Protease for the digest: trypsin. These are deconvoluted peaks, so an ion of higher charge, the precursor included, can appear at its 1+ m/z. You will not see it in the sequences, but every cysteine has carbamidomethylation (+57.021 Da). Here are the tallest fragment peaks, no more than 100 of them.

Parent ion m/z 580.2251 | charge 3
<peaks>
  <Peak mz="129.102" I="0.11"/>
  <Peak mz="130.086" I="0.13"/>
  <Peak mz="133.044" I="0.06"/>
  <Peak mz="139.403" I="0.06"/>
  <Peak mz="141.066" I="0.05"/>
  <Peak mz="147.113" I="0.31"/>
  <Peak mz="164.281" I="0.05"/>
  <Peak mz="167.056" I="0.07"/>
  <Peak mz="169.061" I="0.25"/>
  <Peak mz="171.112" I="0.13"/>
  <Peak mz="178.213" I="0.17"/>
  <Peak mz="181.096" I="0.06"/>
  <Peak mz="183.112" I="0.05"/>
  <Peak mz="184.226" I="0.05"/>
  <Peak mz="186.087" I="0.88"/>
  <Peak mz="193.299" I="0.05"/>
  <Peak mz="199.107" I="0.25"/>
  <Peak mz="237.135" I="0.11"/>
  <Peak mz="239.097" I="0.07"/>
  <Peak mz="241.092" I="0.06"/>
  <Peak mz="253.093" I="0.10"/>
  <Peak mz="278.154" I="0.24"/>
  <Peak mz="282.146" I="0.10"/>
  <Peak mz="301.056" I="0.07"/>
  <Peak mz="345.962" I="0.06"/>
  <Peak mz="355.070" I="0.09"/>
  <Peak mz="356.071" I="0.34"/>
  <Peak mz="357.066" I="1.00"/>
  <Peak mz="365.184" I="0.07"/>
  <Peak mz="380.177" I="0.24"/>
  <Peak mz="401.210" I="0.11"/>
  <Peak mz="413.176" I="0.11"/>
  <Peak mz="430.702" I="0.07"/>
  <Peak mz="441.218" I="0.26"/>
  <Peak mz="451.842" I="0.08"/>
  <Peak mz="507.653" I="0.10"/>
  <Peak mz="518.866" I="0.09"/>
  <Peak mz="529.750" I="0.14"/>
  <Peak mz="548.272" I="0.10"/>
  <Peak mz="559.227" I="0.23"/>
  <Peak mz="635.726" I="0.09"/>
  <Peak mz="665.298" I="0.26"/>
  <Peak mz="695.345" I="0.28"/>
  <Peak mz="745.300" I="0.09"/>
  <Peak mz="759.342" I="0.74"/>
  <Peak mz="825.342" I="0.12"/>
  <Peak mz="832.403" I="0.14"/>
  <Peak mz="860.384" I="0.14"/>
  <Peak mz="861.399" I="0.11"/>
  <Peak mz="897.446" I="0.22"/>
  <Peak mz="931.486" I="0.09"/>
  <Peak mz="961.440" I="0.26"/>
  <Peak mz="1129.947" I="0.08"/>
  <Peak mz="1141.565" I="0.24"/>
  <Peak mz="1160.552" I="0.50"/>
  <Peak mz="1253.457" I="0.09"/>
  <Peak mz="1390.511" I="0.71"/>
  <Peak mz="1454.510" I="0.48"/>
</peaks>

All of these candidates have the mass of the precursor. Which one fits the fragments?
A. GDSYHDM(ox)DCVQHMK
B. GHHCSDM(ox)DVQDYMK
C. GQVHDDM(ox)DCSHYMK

Selected: C, GQVHDDM(ox)DCSHYMK.

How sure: near certain
Matched peaks: y1-H2O+ (129.102), y1-NH3+ (130.086), immonium C(cam) (133.044), y1+ (147.113), b2-NH3+ (169.061), b2+ (186.087), y2+ (278.154), y6++ (413.176), y3+ (441.218), y5+ (665.298), y6+ (825.342), y10-CH4SO+ (1253.457), y11-CH4SO+ (1390.511), y11+ (1454.510)